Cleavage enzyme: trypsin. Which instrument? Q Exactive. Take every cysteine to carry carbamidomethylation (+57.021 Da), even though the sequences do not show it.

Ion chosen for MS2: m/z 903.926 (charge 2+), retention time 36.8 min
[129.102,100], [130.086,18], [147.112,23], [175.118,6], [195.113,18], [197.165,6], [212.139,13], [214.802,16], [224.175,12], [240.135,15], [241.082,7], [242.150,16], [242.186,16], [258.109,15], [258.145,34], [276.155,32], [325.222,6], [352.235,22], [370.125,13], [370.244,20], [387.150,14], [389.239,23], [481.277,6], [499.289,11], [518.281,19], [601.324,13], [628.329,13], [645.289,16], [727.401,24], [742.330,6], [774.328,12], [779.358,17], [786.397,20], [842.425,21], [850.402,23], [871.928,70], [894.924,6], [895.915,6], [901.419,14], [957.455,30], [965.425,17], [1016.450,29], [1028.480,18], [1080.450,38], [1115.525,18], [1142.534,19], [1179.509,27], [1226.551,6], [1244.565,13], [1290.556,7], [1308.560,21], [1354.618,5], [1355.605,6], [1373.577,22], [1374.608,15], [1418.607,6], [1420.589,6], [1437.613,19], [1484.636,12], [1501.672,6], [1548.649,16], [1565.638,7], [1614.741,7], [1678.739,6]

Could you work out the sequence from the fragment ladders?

Precursor (2+) at m/z 903.926: neutral mass 1805.837 Da.

y series | from C-terminus | start H2O + H+ (19.018):
y1 147.112: +128.094 = K
y2 276.155: +129.043 = E
y3 389.239: +113.084 = L/I
y4 518.281: +129.042 = E
y6 779.358: +261.077 = possibly C(+57.02) + T, or M(+15.99) + N
y7 850.402: +71.044 = A
y8 965.425: +115.023 = D
y9 1080.450: +115.025 = D
y10 1179.509: +99.059 = V
y11 1308.560: +129.051 = E
y12 1437.613: +129.053 = E
y14 1678.739: +241.126 = possibly L/I + Q
Beyond the last y ion, up to the whole peptide (MH+): 128.11 = K

b-ion ladder, read starting at the N-terminus, from a single proton (1.007):
b2 242.186: +241.179 = possibly K + L/I
b3 370.244: +128.058 = Q
b4 499.289: +129.045 = E
b5 628.329: +129.040 = E
b6 727.401: +99.072 = V
b7 842.425: +115.024 = D
b8 957.455: +115.030 = D
b9 1028.480: +71.025 = A
b10 1142.534: +114.054 = N
b12 1418.607: +276.073 = possibly E + M(+15.99)
Step from the last b ion to MH+ less water: 370.23 = an unassigned stretch

Joining the ladders at b 242.186 and y 1678.739: 113.07 = L/I
Joining the ladders at b 1142.534 and y 518.281: 147.04 = M(+15.99)

The peptide KLQEEVDDANM(+15.99)ELEK is the match, with a theoretical mass of 1805.835 Da. These steps cannot tell L from I.

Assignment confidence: 99%
Annotated peaks:
y1-H2O 129.102
y1-NH3 130.086
y1 147.112
b2-H2O 224.175
int(LQ) 242.150
b2 242.186
int(QE) 258.109
y2-H2O 258.145
y2 276.155
b3-H2O 352.235
b3 370.244
int(QEE) 387.150
y3 389.239
b4-H2O 481.277
b4 499.289
y4 518.281
b5 628.329
b11 2+ 645.289
b6 727.401
y13-H2O 2+ 774.328
y6 779.358
y7-CH4SO 786.397
b7 842.425
y7 850.402
prec-CH4SO 2+ 871.928
prec-H2O 2+ 894.924
y8-CH4SO 901.419
b8 957.455
y8 965.425
y9-CH4SO 1016.450
b9 1028.480
y9 1080.450
y10-CH4SO 1115.525
b10 1142.534
y10 1179.509
y11-CH4SO 1244.565
y11-H2O 1290.556
y11 1308.560
b12-CH4SO 1354.618
b12 1418.607
y12-NH3 1420.589
y12 1437.613
y13-CH4SO 1501.672
y13-NH3 1548.649
y14-CH4SO 1614.741
y14 1678.739